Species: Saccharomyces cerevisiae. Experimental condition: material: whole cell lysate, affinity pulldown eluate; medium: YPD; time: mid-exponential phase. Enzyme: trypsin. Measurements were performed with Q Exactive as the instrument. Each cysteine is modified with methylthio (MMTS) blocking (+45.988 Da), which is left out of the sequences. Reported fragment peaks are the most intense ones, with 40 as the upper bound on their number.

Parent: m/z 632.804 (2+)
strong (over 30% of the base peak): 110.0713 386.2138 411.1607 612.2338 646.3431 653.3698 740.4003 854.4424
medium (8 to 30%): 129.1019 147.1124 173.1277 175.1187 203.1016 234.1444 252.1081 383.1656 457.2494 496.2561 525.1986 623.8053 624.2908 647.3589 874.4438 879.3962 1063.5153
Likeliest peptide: DSAHNSPVAPNR (99%)
Calculated mass: 1263.5956 Da
Explained intensity: 80%
Backbone bonds with an ion: 7 of 11
Source protein: Chitin synthase 2 (CHS2, P14180)
Precursor neutral mass: 1263.593 Da
Order not fixed by the main ion series: D1-A3, P7-V8, P10-N11
Peak annotations: 110.0713 -> immonium H, 175.1187 -> y1, 252.1081 -> HN internal, 383.1656 -> a4, 386.2138 -> y3, 411.1607 -> b4, 457.2494 -> y4, 496.2561 -> y9++, 525.1986 -> b5, 612.2338 -> b6, 624.2908 -> precursor-NH3++, 653.3698 -> y6, 740.4003 -> y7, 854.4424 -> y8, 879.3962 -> b9